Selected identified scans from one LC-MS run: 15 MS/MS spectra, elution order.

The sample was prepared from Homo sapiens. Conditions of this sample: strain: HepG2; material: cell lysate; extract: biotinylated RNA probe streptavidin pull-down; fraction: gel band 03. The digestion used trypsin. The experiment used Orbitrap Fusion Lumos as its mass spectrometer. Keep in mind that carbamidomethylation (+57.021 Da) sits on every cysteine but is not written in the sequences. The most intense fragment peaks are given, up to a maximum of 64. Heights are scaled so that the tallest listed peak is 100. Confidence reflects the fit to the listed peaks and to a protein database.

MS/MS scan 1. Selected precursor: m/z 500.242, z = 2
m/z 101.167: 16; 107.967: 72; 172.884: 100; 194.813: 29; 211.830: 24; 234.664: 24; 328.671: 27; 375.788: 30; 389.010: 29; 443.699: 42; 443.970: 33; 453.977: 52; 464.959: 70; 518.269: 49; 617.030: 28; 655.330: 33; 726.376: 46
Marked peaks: y(7)(2+) (443.699) | y(4) (518.269) | y(5) (655.330) | y(6) (726.376)
Sequence: LCAHSQQR, near certain, 99%
Formula: C39H66N16O13S; Theoretical neutral mass: 998.4716 Da; Explained intensity: 24%; Species: Homo sapiens; Stretches of unproven order: S5-R8

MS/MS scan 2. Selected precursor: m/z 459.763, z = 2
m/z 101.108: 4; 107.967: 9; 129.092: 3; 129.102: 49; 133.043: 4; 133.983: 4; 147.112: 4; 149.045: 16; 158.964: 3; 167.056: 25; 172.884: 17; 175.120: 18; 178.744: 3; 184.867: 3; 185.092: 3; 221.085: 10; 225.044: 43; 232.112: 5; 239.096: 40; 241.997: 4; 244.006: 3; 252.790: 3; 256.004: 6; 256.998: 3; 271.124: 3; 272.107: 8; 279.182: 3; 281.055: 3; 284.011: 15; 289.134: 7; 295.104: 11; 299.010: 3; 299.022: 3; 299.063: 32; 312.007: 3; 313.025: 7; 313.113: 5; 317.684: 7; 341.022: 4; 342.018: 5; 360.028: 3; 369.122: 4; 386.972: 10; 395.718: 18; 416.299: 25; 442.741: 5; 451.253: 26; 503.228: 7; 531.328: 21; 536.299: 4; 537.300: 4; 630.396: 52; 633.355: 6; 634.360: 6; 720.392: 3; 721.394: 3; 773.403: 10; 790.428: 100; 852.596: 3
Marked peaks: a(1) (101.108) | imm. C(cam) (133.043) | y(1) (175.120) | b(2)-H2O (271.124) | b(2)-NH3 (272.107) | b(2) (289.134) | y(6)(2+) (395.718) | y(3) (416.299) | parent-NH3(2+) (451.253) | b(4) (503.228) | y(4) (531.328) | y(5) (630.396) | y(6)-NH3 (773.403) | y(6) (790.428)
Sequence: KCVDKIR, near certain, 99%
Formula: C38H71N13O11S; Theoretical neutral mass: 917.5117 Da; Explained intensity: 43%; Species: Homo sapiens; Stretches of unproven order: K5-I6

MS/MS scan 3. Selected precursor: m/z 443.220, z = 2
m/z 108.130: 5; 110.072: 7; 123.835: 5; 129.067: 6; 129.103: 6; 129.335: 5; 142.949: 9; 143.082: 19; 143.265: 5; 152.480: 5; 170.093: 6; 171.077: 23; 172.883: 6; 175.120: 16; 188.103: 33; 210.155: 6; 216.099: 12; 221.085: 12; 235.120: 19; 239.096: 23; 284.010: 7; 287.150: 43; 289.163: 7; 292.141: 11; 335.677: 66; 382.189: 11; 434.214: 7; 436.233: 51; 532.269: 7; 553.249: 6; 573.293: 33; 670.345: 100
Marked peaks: imm. H (110.072) | y(1) (175.120) | a(2) (188.103) | b(2) (216.099) | internal-PH (235.120) | y(4)(2+) (287.150) | y(2) (289.163) | y(5)(2+) (335.677) | internal-PHF (382.189) | parent-H2O(2+) (434.214) | y(3) (436.233) | y(4) (573.293) | y(5) (670.345)
Sequence: NTPHFNR, near certain, 99%
Formula: C38H56N14O11; Theoretical neutral mass: 884.4253 Da; Explained intensity: 70%; Species: Homo sapiens; Stretches of unproven order: N1-T2

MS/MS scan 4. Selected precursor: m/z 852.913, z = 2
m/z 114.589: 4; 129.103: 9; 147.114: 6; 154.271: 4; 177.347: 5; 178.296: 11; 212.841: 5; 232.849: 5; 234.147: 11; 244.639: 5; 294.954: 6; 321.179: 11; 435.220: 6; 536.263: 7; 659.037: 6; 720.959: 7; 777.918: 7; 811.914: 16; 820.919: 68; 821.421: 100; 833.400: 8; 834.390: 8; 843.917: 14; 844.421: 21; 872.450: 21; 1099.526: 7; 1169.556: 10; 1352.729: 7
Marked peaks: y(1)-H2O (129.103) | y(1) (147.114) | y(2) (234.147) | y(3) (321.179) | y(4) (435.220) | y(5) (536.263) | parent-CH4SO(2+) (820.919) | parent-CH4SO(2+) isotope (821.421) | parent-H2O(2+) (843.917) | parent-H2O(2+) isotope (844.421) | y(9) (872.450) | b(11) (1169.556)
Sequence: ELSEM(ox)RAPPAATNSSK, very likely, 90%
Formula: C69H117N21O27S; Theoretical neutral mass: 1703.8148 Da; Explained intensity: 71%; Species: Homo sapiens; Stretches of unproven order: E1-A7, P8-A11

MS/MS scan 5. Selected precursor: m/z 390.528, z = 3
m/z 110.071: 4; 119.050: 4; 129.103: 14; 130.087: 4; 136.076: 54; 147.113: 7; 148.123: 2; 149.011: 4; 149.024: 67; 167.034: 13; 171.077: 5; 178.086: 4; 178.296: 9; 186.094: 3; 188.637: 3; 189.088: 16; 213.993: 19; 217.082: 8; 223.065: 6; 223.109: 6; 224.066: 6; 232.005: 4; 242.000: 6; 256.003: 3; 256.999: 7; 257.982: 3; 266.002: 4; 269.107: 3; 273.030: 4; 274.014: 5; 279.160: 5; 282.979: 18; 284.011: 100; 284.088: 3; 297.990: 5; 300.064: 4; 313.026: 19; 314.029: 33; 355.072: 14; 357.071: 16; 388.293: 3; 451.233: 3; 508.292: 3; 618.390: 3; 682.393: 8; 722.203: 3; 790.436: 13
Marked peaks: y(1)-H2O (129.103) | y(1)-NH3 (130.087) | imm. Y (136.076) | y(1) (147.113) | a(2) (223.109) | y(3) (388.293) | y(8)-H2O(2+) (451.233) | y(5) (618.390) | y(7) (790.436)
Sequence: YSEGDTEKLK, very likely, 90%
Formula: C50H80N12O20; Theoretical neutral mass: 1168.5612 Da; Explained intensity: 20%; Species: Homo sapiens; Stretches of unproven order: Y1-E3, G4-D5, T6-E7, K8-L9

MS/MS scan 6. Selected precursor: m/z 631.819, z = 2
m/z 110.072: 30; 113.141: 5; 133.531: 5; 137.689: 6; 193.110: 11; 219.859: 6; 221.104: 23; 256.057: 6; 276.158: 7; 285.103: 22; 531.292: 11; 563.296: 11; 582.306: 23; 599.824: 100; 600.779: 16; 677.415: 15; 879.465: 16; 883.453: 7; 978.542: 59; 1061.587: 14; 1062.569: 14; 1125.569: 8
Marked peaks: imm. H (110.072) | b(2)-CH4SO (221.104) | b(2) (285.103) | y(9)-CH4SO(2+) (531.292) | y(9)(2+) (563.296) | parent-CH4SO(2+) (599.824) | y(5) (677.415) | y(7) (879.465) | y(8) (978.542) | y(9) (1125.569)
Sequence: HM(ox)VSDKFQVR, very likely, 90%
Formula: C54H87N17O16S; Theoretical neutral mass: 1261.6237 Da; Explained intensity: 71%; Species: Homo sapiens; Stretches of unproven order: S4-D5, K6-R10

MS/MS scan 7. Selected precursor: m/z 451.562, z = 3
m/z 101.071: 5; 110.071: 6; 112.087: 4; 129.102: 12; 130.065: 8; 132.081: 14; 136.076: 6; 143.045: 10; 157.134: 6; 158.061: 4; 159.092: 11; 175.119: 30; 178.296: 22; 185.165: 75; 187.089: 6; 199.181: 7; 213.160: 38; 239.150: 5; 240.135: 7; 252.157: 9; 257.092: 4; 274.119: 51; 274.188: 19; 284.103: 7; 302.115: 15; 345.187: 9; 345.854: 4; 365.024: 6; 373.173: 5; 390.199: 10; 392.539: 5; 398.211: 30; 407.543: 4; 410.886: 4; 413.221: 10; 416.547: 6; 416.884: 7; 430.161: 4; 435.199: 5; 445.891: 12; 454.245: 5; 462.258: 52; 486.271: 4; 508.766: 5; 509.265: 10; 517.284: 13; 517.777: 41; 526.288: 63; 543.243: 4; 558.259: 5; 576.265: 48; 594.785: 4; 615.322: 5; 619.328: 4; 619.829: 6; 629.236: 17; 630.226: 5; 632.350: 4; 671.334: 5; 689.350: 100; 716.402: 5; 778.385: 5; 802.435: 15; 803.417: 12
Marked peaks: imm. Q (101.071) | imm. R-NH3 (112.087) | imm. Y (136.076) | imm. W (159.092) | y(1) (175.119) | y(4)(2+) (252.157) | a(2) (274.119) | b(2)-H2O (284.103) | b(2) (302.115) | y(6)(2+) (398.211) | y(9)(3+) (413.221) | parent-NH3(3+) (445.891) | y(7)(2+) (462.258) | y(8)-H2O(2+) (517.284) | y(8)-NH3(2+) (517.777) | y(8)(2+) (526.288) | y(5)-NH3 (615.322) | y(9)(2+) (619.328) | y(9)(2+) isotope (619.829) | y(5) (632.350) | y(6)-NH3 (778.385)
Sequence: DWQKYETARR, near certain, 99%
Formula: C59H89N19O18; Theoretical neutral mass: 1351.6633 Da; Explained intensity: 41%; Species: Homo sapiens; Stretches of unproven order: T7-R9

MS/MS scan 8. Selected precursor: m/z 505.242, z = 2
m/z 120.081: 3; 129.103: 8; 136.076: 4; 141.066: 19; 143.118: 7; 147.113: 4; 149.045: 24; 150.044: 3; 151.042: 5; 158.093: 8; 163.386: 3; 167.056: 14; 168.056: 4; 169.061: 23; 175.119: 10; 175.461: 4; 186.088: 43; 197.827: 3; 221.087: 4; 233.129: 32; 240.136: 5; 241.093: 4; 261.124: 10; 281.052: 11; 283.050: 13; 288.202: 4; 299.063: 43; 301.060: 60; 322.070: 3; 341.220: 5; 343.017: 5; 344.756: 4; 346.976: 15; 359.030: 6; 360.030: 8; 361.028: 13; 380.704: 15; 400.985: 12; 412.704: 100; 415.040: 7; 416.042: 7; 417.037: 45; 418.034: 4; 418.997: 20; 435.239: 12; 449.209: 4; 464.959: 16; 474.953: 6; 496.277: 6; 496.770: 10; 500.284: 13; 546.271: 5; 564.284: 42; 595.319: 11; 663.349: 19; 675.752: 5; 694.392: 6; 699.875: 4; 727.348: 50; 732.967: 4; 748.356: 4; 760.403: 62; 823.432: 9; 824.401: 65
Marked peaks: imm. Y (136.076) | a(2) (158.093) | b(2)-NH3 (169.061) | y(1) (175.119) | b(2) (186.088) | y(2) (288.202) | y(6)-CH4SO(2+) (380.704) | y(6)(2+) (412.704) | y(3) (435.239) | y(4)-CH4SO (500.284) | y(4)-H2O (546.271) | y(4) (564.284) | y(5)-CH4SO (663.349) | y(5) (727.348) | y(6)-CH4SO (760.403) | y(6) (824.401)
Sequence: ANPYEM(ox)IR, near certain, 99%
Formula: C43H68N12O14S; Theoretical neutral mass: 1008.4699 Da; Explained intensity: 48%; Species: Homo sapiens; Stretches of unproven order: A1-N2

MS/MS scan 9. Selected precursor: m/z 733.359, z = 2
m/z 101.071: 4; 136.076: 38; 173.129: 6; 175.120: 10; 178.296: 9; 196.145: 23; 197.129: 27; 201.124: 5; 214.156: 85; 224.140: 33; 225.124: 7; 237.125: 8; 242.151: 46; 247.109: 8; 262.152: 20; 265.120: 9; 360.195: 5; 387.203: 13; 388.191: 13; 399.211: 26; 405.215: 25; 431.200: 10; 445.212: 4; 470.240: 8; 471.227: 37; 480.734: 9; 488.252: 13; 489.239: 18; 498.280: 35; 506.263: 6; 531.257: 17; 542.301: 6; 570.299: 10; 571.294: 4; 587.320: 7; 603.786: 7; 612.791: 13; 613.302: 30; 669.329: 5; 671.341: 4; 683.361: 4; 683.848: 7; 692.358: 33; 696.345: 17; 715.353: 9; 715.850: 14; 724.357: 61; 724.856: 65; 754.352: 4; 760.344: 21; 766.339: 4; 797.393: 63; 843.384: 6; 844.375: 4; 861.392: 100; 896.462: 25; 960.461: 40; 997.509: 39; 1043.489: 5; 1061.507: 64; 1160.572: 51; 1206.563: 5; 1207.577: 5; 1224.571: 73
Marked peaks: a(1) (101.071) | imm. Y (136.076) | internal-TV-CO (173.129) | y(1) (175.120) | internal-TV (201.124) | a(2) (214.156) | b(2)-H2O (224.140) | b(2)-NH3 (225.124) | internal-YT-CO (237.125) | b(2) (242.151) | internal-YT-H2O (247.109) | y(2) (262.152) | internal-YT (265.120) | b(3)-H2O (387.203) | b(3)-NH3 (388.191) | y(3) (399.211) | b(3) (405.215) | y(7)(2+) (431.200) | y(8)(2+) (480.734) | b(4)-H2O (488.252) | b(4)-NH3 (489.239) | y(4) (498.280) | b(4) (506.263) | y(9)(2+) (531.257) | b(5)-H2O (587.320) | y(10)-H2O(2+) (603.786) | y(10)(2+) (612.791) | y(5) (613.302) | y(11)(2+) (669.329) | y(6)-CH4SO (696.345) | parent-H2O(2+) (724.357) | parent-NH3(2+) (724.856) | y(6) (760.344) | y(7)-CH4SO (797.393) | y(7)-H2O (843.384) | y(7) (861.392) | y(8)-CH4SO (896.462) | y(8) (960.461) | y(9)-CH4SO (997.509) | y(9)-H2O (1043.489) | y(9) (1061.507) | y(10)-CH4SO (1160.572) | y(10)-H2O (1206.563) | y(10) (1224.571)
Sequence: QLYTVTM(ox)DVHSR, near certain, 99%
Formula: C62H100N18O21S; Theoretical neutral mass: 1464.7031 Da; Explained intensity: 84%; Species: Homo sapiens; Stretches of unproven order: none

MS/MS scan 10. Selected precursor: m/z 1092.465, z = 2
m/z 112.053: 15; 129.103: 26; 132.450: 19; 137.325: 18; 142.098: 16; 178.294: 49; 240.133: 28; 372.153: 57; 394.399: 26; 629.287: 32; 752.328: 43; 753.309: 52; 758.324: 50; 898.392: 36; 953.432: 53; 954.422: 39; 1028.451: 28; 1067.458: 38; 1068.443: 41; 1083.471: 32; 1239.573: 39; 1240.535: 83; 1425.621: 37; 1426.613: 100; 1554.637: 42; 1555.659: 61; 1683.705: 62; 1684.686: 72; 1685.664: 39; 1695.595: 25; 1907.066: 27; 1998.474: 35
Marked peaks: b(4) (372.153) | b(6) (629.287) | y(6) (752.328) | b(7) (758.324) | y(9) (1067.458) | parent-NH3(2+) (1083.471) | y(13) (1425.621) | y(13) isotope (1426.613) | y(14) (1554.637) | y(15) (1683.705)
Sequence: AGNEKEEGETADTVGCCSLR via the M+1 peak, very likely, 85% or something else, long shot, 15%
Formula: C84H139N27O37S2; Theoretical neutral mass: 2181.9267 Da; Explained intensity: 37%; Stretches of unproven order: A1-E4, G8-A11, D12-V14, G15-R20

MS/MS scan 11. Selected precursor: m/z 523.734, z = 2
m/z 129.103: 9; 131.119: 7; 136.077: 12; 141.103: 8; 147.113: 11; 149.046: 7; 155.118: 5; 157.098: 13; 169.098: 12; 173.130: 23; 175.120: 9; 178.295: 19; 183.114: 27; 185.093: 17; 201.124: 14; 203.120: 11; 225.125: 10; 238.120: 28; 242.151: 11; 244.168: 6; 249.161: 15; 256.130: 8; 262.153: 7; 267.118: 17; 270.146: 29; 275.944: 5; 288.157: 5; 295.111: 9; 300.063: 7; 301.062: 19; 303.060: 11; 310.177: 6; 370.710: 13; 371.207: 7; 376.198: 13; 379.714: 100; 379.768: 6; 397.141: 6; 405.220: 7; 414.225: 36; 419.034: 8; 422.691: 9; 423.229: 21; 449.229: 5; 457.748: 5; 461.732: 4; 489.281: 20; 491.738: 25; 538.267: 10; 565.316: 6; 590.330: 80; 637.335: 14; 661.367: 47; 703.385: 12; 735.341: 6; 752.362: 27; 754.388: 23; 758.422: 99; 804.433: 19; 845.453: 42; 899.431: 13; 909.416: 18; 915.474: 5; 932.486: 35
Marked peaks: y(1)-H2O (129.103) | imm. Y (136.077) | y(1) (147.113) | a(2) (267.118) | b(2) (295.111) | y(2) (310.177) | parent-CH4SO(2+) (491.738) | y(4) (538.267) | y(5) (637.335) | y(6)-NH3 (735.341) | y(6) (752.362) | y(7) (899.431)
Sequence: M(ox)FDVNNYK, very likely, 90%
Formula: C46H67N11O15S; Theoretical neutral mass: 1045.4539 Da; Explained intensity: 14%; Species: Homo sapiens; Stretches of unproven order: none
Probably co-isolated: LSSPATLNSR (2+), giving y(1) (175.120) | b(2) (201.124) | y(2) (262.153) | b(3) (288.157) | y(3) (376.198) | y(4) (489.281) | y(5) (590.330) | y(6) (661.367) | y(7) (758.422) | y(8) (845.453) | y(9) (932.486)

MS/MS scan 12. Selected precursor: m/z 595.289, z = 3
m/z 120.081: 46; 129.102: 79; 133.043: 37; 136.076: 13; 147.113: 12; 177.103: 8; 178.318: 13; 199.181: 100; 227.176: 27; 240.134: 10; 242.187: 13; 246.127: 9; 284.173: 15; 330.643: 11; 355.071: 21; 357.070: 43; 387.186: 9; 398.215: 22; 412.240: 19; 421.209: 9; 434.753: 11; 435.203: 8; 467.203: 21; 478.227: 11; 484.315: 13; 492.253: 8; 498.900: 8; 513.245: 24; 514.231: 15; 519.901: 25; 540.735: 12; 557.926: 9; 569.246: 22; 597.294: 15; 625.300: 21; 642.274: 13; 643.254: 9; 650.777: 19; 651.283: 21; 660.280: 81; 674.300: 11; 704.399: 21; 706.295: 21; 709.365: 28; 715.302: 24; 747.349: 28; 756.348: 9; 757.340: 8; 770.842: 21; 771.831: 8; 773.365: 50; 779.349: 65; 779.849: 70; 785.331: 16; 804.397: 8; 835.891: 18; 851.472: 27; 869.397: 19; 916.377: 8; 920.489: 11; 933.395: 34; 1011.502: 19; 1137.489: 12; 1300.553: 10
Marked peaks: imm. F (120.081) | y(1)-H2O (129.102) | imm. C(cam) (133.043) | imm. Y (136.076) | y(1) (147.113) | a(2) (199.181) | b(2) (227.176) | internal-LK (242.187) | y(2) (284.173) | y(5)(2+) (330.643) | y(6)(2+) (387.186) | y(3) (398.215) | internal-KEY (421.209) | y(7)-CH4SO(2+) (435.203) | y(7)(2+) (467.203) | b(4) (484.315) | y(4) (513.245) | y(12)(3+) (519.901) | y(8)(2+) (540.735) | y(9)(2+) (569.246) | y(5)-H2O (642.274) | y(5)-NH3 (643.254) | y(10)(2+) (650.777) | y(10)(2+) isotope (651.283) | y(5) (660.280) | b(6) (704.399) | y(11)-H2O(2+) (706.295) | y(6)-CH4SO (709.365) | y(11)(2+) (715.302) | y(12)-CH4SO(2+) (747.349) | y(12)-NH3(2+) (770.842) | y(6) (773.365) | y(12)(2+) (779.349) | y(12)(2+) isotope (779.849) | y(13)(2+) (835.891) | b(7) (851.472) | y(7)-CH4SO (869.397) | y(7)-NH3 (916.377) | y(7) (933.395) | b(8) (1011.502) | y(9) (1137.489) | y(10) (1300.553)
Sequence: LLKEYGFCIM(ox)DNHK, near certain, 99%
Formula: C79H122N20O23S2; Theoretical neutral mass: 1782.8433 Da; Explained intensity: 79%; Species: Homo sapiens; Stretches of unproven order: none

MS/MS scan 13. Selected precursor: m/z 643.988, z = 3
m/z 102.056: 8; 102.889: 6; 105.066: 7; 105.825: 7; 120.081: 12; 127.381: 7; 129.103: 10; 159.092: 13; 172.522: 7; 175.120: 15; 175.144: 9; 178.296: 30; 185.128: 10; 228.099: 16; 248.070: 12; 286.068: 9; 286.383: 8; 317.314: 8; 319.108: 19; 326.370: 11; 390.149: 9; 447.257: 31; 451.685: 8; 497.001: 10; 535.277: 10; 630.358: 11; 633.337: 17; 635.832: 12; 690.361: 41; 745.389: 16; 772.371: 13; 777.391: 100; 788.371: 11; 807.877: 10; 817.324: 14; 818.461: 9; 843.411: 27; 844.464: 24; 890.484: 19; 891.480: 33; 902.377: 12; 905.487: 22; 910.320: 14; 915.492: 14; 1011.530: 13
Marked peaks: imm. E (102.056) | y(1) (175.120) | y(5) (630.358) | y(13)-H2O(2+) (690.361) | y(6) (745.389) | y(7) (844.464) | b(8) (902.377) | y(8) (915.492)
Sequence: VLCCAPSNIAVDNLVER, very likely, 90%
Formula: C80H136N24O27S2; Theoretical neutral mass: 1928.9448 Da; Explained intensity: 19%; Species: Homo sapiens; Stretches of unproven order: V1-N8, N13-E16

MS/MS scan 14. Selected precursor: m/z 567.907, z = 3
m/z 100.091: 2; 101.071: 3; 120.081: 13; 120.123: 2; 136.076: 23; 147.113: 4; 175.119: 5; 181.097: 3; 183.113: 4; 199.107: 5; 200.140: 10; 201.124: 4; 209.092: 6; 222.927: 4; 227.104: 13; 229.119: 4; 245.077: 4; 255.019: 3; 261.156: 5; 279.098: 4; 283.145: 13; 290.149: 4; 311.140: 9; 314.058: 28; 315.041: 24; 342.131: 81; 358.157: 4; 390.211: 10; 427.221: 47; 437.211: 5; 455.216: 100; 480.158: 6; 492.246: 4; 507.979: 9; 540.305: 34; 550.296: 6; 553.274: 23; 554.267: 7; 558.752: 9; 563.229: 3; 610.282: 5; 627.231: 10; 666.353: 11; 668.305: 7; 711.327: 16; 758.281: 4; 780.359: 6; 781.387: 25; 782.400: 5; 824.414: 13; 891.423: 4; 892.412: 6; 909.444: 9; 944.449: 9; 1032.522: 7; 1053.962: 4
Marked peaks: imm. Q (101.071) | imm. F (120.081) | imm. Y (136.076) | y(1) (175.119) | y(3) (390.211) | b(4) (480.158) | internal-LYQS (492.246) | y(4) (553.274) | b(5)-CH4SO (563.229) | b(5) (627.231) | y(5) (666.353) | b(6) (758.281) | y(6) (781.387) | y(7) (944.449)
Sequence: M(ox)GQM(ox)FMYDLYQSR, very likely, 95%
Formula: C73H108N18O23S3; Theoretical neutral mass: 1700.6997 Da; Explained intensity: 22%; Species: Homo sapiens; Stretches of unproven order: M1-M4, Q11-S12

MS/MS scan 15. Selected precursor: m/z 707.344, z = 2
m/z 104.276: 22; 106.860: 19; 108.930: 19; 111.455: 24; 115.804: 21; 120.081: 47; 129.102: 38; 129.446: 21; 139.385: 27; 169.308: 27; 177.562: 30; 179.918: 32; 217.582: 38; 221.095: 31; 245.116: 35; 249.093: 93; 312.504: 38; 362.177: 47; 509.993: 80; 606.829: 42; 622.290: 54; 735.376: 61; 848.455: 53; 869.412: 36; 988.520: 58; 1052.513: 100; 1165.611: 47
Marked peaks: y(1)-H2O (129.102) | a(2) (221.095) | b(2) (249.093) | b(3) (362.177) | y(6) (622.290) | y(7) (735.376) | y(8) (848.455) | y(10)-CH4SO (988.520) | y(10) (1052.513) | y(11) (1165.611)
Sequence: M(ox)TIGM(ox)LIESMAGK, very likely, 90%
Formula: C58H104N14O20S3; Theoretical neutral mass: 1412.6713 Da; Explained intensity: 51%; Species: Homo sapiens; Stretches of unproven order: M1-T2, G4-M5, E8-K13